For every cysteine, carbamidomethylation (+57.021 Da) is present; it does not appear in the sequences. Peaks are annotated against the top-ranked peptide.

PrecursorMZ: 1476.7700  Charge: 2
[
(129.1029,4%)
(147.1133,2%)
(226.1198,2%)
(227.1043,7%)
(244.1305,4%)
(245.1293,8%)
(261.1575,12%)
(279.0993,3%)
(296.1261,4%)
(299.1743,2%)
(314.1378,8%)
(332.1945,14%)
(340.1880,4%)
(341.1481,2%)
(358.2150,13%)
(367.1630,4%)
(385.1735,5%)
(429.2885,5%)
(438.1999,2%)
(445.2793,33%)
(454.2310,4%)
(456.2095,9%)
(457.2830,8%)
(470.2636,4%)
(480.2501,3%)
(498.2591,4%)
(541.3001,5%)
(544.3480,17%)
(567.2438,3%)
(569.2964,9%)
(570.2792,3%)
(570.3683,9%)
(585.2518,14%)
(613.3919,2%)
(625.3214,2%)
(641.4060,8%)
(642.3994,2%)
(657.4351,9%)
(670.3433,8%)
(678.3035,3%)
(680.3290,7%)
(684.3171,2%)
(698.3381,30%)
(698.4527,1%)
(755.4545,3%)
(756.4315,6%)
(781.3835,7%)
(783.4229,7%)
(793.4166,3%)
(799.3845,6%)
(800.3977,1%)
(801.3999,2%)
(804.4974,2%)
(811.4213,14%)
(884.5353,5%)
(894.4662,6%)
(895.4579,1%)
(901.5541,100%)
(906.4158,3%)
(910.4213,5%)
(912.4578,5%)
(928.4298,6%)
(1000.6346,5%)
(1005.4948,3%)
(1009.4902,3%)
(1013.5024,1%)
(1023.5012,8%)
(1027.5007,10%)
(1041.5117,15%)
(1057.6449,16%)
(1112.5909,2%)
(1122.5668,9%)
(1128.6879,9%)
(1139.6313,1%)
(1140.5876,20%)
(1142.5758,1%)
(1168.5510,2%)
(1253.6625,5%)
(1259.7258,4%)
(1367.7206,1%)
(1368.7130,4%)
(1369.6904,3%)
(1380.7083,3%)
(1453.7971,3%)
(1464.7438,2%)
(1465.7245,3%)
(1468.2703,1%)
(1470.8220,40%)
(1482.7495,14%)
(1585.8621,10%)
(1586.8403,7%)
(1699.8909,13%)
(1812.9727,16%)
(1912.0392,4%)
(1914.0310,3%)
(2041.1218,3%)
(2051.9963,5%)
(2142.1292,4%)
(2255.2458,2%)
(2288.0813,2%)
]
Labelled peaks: y1 = 147.1133 | y2 = 261.1575 | y3 = 332.1945 | y4 = 445.2793 | y5 = 544.3480 | y6 = 657.4351 | y7 = 804.4974 | y8 = 901.5541 | y9 = 1000.6346 | y10 = 1057.6449 | y11 = 1128.6879 | y12 = 1259.7258 | y14 = 1470.8220 | y15 = 1585.8621 | y15 2+ = 793.4166 | y16 = 1699.8909 | y17 = 1812.9727 | y18 = 1912.0392 | y20 = 2142.1292 | y21 = 2255.2458 | b3 = 340.1880 | b5 = 498.2591 | b6 = 569.2964 | b7 = 698.3381 | b8 = 811.4213 | b9 = 912.4578 | b10 = 1041.5117 | b11 = 1140.5876 | b12 = 1253.6625 | b13 = 1367.7206 | b14 = 1482.7495 | b20 = 2051.9963 | y1-H2O = 129.1029 | y2-NH3 = 244.1305 | y8-NH3 = 884.5353 | y14-NH3 = 1453.7971 | b5-H2O = 480.2501 | b7-H2O = 680.3290 | b9-H2O = 894.4662 | b10-H2O = 1023.5012 | b11-H2O = 1122.5668 | b14-H2O = 1464.7438 | b14-NH3 = 1465.7245 | a5 = 470.2636 | a6 = 541.3001 | a7 = 670.3433 | a8 = 783.4229 | a11 = 1112.5909 | p-NH3 2+ = 1468.2703 | internal PE = 227.1043 | internal PF = 245.1293 | internal PES-H2O = 296.1261 | internal LAN = 299.1743 | internal PES = 314.1378 | internal PFL = 358.2150 | internal PESA = 385.1735 | internal PESAA = 456.2095 | internal VPFL = 457.2830 | internal PFLVL = 570.3683 | internal PESAAE = 585.2518 | internal PFLVLA = 641.4060
Call: LPESAAELTEVLNDPNMAGVPFLVLANK (fairly high, 90%)
Chemical formula: C132H214N32O42S
Calculated monoisotopic mass: 2951.5314 Da
Error: -2.0 ppm
Share of listed intensity explained: 83%
Cleavages seen: 23 of 27
Protein: ADP-ribosylation factor-like protein 11 (ARL11, Q969Q4)
Protein positions: 96-123
Measured neutral mass: 2951.525 Da

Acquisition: The specimen is from Homo sapiens. Protease used: trypsin. Fragmentation: HCD.